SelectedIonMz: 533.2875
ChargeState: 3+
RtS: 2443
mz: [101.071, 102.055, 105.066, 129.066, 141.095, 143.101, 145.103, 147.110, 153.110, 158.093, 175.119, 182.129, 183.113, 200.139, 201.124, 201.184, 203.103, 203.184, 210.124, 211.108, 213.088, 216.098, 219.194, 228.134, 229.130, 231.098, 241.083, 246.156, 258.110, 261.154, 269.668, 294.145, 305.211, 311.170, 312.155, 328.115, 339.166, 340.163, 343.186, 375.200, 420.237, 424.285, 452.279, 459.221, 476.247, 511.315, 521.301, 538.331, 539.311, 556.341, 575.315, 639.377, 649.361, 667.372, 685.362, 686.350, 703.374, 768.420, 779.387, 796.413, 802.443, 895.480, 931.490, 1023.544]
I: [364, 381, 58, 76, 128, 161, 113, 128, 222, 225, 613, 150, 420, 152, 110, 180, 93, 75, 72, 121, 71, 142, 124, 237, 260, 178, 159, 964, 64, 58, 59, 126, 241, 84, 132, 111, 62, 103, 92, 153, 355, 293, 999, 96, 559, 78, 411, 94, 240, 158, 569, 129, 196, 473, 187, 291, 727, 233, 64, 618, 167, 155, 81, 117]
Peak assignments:
m/z 175.119: y(1) +R
m/z 246.156: y(2) +A
m/z 375.200: y(3) +E
m/z 476.247: y(4) +T
m/z 575.315: y(5) +V
m/z 703.374: y(6) +Q
m/z 802.443: y(7) +V
m/z 931.490: y(8) +E
m/z 311.170: y(8)+++
m/z 452.279: b(1) +[iTRAQ8plex]-F
m/z 539.311: b(2) +S
m/z 667.372: b(3) +Q
m/z 796.413: b(4) +E
m/z 895.480: b(5) +V
m/z 1023.544: b(6) +Q
m/z 158.093: y(1)-NH3
m/z 229.130: y(2)-NH3
m/z 459.221: y(4)-NH3
m/z 685.362: y(6)-H2O
m/z 686.350: y(6)-NH3
m/z 343.186: y(6)-H2O++
m/z 521.301: b(2)-H2O
m/z 649.361: b(3)-H2O
m/z 779.387: b(4)-NH3
m/z 424.285: a(1)
m/z 511.315: a(2)
m/z 639.377: a(3)
m/z 768.420: a(4)
m/z 183.113: internal VT-H2O
m/z 200.139: internal VQ-CO
m/z 201.124: internal VT
m/z 203.103: internal TE-CO
m/z 213.088: internal TE-H2O
m/z 216.098: internal SQ
m/z 228.134: internal VQ
m/z 231.098: internal TE
m/z 258.110: internal QE
m/z 101.071: imm Q
m/z 102.055: imm E
m/z 305.211: cleaved tag
Peptide: [iTRAQ8plex]-FSQEVQVTEAR, 0.99
Mods: an iTRAQ 8-plex tag on the N-terminus
Precursor error: -0.5 ppm
Observed mass: 1596.841 Da
Residues whose order the peaks leave open: none

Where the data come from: Taxon: Rattus rattus. Sample details: material: INS-1E insulinoma cells; strain: INS-1E. Digestion of the proteins employed trypsin. Acquisition: HCD on LTQ Orbitrap Velos.